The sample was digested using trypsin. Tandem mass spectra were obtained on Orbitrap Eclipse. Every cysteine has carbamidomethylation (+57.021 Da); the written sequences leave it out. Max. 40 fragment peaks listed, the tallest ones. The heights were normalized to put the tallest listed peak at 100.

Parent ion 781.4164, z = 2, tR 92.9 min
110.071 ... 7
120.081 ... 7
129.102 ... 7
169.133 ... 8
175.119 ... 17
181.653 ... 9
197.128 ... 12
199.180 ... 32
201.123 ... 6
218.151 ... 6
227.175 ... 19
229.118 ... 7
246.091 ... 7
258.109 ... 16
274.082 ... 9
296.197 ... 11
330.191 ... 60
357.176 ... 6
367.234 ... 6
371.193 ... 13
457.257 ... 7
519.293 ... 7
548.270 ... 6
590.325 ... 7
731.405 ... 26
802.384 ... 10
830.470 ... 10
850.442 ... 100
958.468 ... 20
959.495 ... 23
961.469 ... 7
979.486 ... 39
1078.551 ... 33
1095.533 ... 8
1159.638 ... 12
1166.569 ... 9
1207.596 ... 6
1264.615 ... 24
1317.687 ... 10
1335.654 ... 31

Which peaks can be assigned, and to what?
y(1)	175.119
a(2)	199.180
int. VT	201.123
b(2)	227.175
int. EV	229.118
int. AGE	258.109
int. AGEV	357.176
int. LAGE	371.193
y(5)	519.293
y(6)	590.325
y(8)	850.442
y(9)-H2O	961.469
y(9)	979.486
y(10)	1078.551
y(11)	1207.596
y(12)	1264.615
y(13)	1335.654

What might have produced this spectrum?
ILAGEVEPYAGSVTR (99%)

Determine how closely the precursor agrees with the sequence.
From the calculated m/z, 781.4147, an error of +2.2 ppm follows.

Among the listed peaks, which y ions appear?
y1, y5, y6, y8, y9, y10, y11, y12 and y13.